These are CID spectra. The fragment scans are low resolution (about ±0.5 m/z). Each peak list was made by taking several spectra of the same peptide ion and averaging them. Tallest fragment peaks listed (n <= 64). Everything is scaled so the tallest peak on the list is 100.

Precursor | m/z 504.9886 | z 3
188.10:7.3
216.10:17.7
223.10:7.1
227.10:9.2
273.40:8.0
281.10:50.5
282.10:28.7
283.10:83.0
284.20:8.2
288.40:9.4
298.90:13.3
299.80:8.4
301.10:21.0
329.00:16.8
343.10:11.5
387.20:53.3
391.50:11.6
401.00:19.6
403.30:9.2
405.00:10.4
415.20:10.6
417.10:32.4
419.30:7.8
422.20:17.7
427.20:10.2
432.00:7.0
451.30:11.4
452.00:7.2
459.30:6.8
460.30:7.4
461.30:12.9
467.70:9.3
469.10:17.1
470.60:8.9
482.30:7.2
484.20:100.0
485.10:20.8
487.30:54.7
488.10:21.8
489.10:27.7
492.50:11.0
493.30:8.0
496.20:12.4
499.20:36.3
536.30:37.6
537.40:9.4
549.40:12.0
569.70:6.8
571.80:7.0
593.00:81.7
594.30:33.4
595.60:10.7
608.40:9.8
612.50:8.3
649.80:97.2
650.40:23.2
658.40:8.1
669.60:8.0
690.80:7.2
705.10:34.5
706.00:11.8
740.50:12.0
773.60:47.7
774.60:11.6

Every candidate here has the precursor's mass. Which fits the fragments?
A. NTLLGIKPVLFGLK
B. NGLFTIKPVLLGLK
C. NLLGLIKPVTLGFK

NTLLGIKPVLFGLK, candidate A. The b and y ion matches total 13 for A, 3 for B and 1 for C.

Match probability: 99%
Annotation: [(188.10, "a2+"), (216.10, "b2+"), (329.00, "b3+"), (387.20, "y7++"), (419.30, "b8++"), (451.30, "y8++"), (469.10, "b9++"), (482.30, "b5-NH3+"), (536.30, "y10++"), (593.00, "y11++"), (594.30, "b6-H2O+"), (612.50, "b6+"), (649.80, "y12++"), (658.40, "y6-H2O+"), (740.50, "b7+"), (773.60, "y7+"), (774.60, "y7+ iso1")]